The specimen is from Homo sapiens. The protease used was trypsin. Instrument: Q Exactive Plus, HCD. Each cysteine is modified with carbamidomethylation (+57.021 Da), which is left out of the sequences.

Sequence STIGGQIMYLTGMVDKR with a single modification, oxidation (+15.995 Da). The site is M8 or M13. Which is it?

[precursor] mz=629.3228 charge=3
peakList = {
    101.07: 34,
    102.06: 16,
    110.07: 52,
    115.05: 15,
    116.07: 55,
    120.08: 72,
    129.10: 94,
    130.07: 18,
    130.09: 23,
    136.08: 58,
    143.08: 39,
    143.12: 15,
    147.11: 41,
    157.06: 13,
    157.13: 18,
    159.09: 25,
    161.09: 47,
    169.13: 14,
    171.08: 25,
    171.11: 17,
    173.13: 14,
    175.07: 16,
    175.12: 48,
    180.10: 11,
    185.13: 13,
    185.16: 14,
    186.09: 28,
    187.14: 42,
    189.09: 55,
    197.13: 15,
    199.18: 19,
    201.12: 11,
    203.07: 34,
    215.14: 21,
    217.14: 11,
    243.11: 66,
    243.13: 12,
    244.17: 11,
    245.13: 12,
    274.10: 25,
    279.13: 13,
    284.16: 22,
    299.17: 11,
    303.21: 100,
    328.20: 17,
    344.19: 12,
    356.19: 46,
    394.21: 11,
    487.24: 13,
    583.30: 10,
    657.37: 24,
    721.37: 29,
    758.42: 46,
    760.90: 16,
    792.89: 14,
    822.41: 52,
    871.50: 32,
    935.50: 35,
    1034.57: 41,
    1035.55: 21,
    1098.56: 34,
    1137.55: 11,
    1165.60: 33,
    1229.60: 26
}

A fit to y7 at 822.41, y8 at 935.50 and y9 at 1098.56 is obtained with M13 and not with M8. The modification is assigned to M13: STIGGQIMYLTGM(+15.99)VDKR.

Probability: 0.99
Ion assignments: 101.07 = imm(Q), 136.08 = imm(Y), 161.09 = a2, 171.08 = b2-18, 175.12 = y1, 189.09 = b2, 243.11 = int. GGQ, 284.16 = b3-18, 299.17 = int. GQI, 303.21 = y2, 356.19 = int. IGGQ, 657.37 = y6-64, 721.37 = y6, 758.42 = y7-64, 760.90 = y14-64^2+, 792.89 = y14^2+, 822.41 = y7, 871.50 = y8-64, 935.50 = y8, 1034.57 = y9-64, 1098.56 = y9, 1165.60 = b11, 1229.60 = y10